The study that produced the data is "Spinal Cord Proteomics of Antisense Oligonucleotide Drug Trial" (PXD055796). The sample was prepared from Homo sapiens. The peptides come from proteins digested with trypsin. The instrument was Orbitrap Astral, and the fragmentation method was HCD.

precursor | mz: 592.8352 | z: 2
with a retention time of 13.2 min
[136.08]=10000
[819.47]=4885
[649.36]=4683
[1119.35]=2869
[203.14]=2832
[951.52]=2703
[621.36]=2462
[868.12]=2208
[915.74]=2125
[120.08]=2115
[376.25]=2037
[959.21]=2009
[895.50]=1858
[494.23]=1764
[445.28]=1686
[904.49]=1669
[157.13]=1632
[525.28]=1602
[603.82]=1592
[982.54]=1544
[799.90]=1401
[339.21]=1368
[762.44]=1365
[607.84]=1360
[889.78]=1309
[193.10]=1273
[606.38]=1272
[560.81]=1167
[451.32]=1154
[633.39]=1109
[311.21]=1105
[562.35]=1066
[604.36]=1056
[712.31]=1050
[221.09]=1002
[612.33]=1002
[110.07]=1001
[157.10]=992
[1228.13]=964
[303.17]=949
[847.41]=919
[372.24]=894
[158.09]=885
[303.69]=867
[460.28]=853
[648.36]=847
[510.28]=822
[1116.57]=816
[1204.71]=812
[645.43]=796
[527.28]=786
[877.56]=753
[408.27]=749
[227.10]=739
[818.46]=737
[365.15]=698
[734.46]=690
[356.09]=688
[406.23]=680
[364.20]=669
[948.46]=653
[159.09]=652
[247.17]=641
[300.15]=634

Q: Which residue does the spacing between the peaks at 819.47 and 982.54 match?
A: That is a gap of 163.07, so it matches tyrosine (Y) (residue mass 163.06).

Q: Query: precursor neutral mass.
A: 1183.656 Da, obtained as 2 × (m/z − 1.00728).

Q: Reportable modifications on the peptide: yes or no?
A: Reportable modification: yes; a TMTpro tag on the N-terminus.

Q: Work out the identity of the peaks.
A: y2 +AI = 203.14; b1 +(tmtpro)-A = 376.25; b3 +SW = 649.36; b4 +I = 762.44; b5 +G = 819.47; b6 +Y = 982.54; b2-H2O = 445.28; a3 = 621.36; immonium Y = 136.08; immonium W = 159.09

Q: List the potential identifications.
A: (tmtpro)-ASWIGYAI
P(correct): 0.95
Other possibilities: none close

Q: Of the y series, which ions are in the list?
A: y2.

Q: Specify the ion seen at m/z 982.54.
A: The signal at m/z 982.54 corresponds to b6, namely the first 6 residues (ASWIGY), charge 1+.